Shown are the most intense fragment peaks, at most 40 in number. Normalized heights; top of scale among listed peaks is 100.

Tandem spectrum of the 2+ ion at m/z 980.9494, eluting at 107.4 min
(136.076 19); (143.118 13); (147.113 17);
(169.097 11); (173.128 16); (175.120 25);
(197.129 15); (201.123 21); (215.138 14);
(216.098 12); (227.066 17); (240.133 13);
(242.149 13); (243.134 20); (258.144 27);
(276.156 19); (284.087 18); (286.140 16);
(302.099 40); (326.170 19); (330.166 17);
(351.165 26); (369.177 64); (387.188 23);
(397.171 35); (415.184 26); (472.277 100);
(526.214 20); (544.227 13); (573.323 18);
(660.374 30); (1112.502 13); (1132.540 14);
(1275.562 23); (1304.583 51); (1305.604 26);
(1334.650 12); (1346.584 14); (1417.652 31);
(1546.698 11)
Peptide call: EN[+0.9840]GIEIGDEDDLSTPVEK [probable, 95%]
Elemental formula: C81H129N19O37
Calculated mass: 1959.8797 Da
Error: +2.3 ppm
Backbone bonds with an ion: 9 of 17
Species: Caenorhabditis elegans
Residues whose order the peaks leave open: E1-G3, G7-D8, E9-S13, P15-V16
Fragment assignments: 472.28 is y4; 1304.58 is y12; 302.10 is b3; 397.17 is b4-18; 1417.65 is y13; 258.14 is y2-18; 415.18 is b4; 387.19 is a4; 201.12 is internal-LS; 243.13 is internal-IE; 526.21 is b5-18; 276.16 is y2; 326.17 is internal-PVE; 284.09 is b3-18; 573.32 is y5; 147.11 is y1; 227.07 is b2-18; 173.13 is internal-LS-28; 286.14 is internal-N[+0.9840]GI; 197.13 is internal-PV; 215.14 is internal-IE-28; 1132.54 is y10; 544.23 is b5; 1546.70 is y14

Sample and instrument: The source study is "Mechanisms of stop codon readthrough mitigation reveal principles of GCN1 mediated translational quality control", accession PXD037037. Species in the dataset: Caenorhabditis elegans and Homo sapiens. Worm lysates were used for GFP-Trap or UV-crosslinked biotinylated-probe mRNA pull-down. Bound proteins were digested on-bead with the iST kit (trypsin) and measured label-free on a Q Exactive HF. Digested with trypsin. Measured on Q Exactive HF (HCD).